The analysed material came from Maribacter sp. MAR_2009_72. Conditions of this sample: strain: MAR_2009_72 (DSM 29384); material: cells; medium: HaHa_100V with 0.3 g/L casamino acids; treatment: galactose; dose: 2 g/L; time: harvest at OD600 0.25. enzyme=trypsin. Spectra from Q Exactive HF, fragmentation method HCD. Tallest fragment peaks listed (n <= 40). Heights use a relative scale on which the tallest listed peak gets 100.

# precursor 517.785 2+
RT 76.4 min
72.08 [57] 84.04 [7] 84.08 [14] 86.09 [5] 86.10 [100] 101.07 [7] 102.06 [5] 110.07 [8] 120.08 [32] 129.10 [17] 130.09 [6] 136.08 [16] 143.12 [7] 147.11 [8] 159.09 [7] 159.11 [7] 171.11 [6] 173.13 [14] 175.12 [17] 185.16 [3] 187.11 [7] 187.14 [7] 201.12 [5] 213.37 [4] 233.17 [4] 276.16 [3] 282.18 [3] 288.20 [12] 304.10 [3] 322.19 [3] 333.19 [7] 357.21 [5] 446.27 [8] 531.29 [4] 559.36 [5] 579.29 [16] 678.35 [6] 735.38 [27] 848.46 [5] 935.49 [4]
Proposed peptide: VSIGVGAEFR
Assignment confidence: 99%
Modified residues: none
Chemical formula: C46H75N13O14
Monoisotopic mass: 1033.5556 Da
Matched intensity: 69%
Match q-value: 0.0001
Neutral mass: 1033.555 Da
Residues whose order the peaks leave open: G6-E8
Explained peaks:
72.08 [57][imm(V)] 84.04 [7][imm(E-H2O)] 84.08 [14][?] 86.09 [5][?] 86.10 [100][imm(L/I)] 101.07 [7][?] 102.06 [5][imm(E)] 110.07 [8][?] 120.08 [32][imm(F)] 129.10 [17][?] 130.09 [6][?] 136.08 [16][?] 143.12 [7][int IG-CO] 147.11 [8][?] 159.09 [7][?] 159.11 [7][a2] 171.11 [6][int IG] 173.13 [14][int SI-CO] 175.12 [17][y1] 185.16 [3][?] 187.11 [7][b2] 187.14 [7][?] 201.12 [5][int SI] 213.37 [4][?] 233.17 [4][?] 276.16 [3][?] 282.18 [3][b3-H2O] 288.20 [12][?] 304.10 [3][?] 322.19 [3][y2] 333.19 [7][?] 357.21 [5][b4] 446.27 [8][?] 531.29 [4][?] 559.36 [5][?] 579.29 [16][y5] 678.35 [6][y6] 735.38 [27][y7] 848.46 [5][y8] 935.49 [4][y9]